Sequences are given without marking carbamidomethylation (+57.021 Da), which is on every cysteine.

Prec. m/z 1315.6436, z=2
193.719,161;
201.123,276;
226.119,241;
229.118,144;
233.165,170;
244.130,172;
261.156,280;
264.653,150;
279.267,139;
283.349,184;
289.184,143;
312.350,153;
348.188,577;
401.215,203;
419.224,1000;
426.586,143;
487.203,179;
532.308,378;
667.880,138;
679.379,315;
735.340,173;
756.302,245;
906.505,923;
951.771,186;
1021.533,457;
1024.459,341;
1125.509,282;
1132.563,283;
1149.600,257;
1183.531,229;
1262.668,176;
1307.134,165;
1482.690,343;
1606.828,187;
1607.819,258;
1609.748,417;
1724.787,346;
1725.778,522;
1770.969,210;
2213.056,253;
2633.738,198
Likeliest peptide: DLEEETGLHTGWIQN[Deamidated]GGLFIASNK
Match probability: 0.99
Modifications: deamidation on N15 | Formula: C116H176N30O40 | Monoisotopic mass: 2629.2660 Da | Precursor mass error: +2.5 ppm | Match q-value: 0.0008 | Source protein: Sarcosine dehydrogenase, mitochondrial (sardh, A0A8C4NZ72) | Organism: Dicentrarchus labrax | Measured neutral mass: 2629.273 Da
Assigned peaks:
193.719,161 <n/a>;
201.123,276 <a_2>;
226.119,241 <n/a>;
229.118,144 <b_2>;
233.165,170 <n/a>;
244.130,172 <y_2-NH3>;
261.156,280 <y_2>;
264.653,150 <n/a>;
279.267,139 <n/a>;
283.349,184 <n/a>;
289.184,143 <n/a>;
312.350,153 <n/a>;
348.188,577 <y_3>;
401.215,203 <y_4-H2O>;
419.224,1000 <y_4>;
426.586,143 <n/a>;
487.203,179 <b_4>;
532.308,378 <y_5>;
667.880,138 <n/a>;
679.379,315 <y_6>;
735.340,173 <n/a>;
756.302,245 <b_7-H2O>;
906.505,923 <y_9>;
951.771,186 <n/a>;
1021.533,457 <y_10>;
1024.459,341 <b_9>;
1125.509,282 <b_10>;
1132.563,283 <y_11-NH3>;
1149.600,257 <y_11>;
1183.531,229 <n/a>;
1262.668,176 <y_12>;
1307.134,165 <precursor-NH3²⁺>;
1482.690,343 <n/a>;
1606.828,187 <y_15>;
1607.819,258 <y_15 M+1>;
1609.748,417 <b_14>;
1724.787,346 <b_15>;
1725.778,522 <b_15 M+1>;
1770.969,210 <n/a>;
2213.056,253 <n/a>;
2633.738,198 <n/a>

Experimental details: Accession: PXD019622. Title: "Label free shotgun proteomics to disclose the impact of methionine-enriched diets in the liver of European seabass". The analysed material came from Dicentrarchus labrax. Sample details: material: liver; time: 85 days of feeding. Protease: trypsin. Spectrometer: Q Exactive.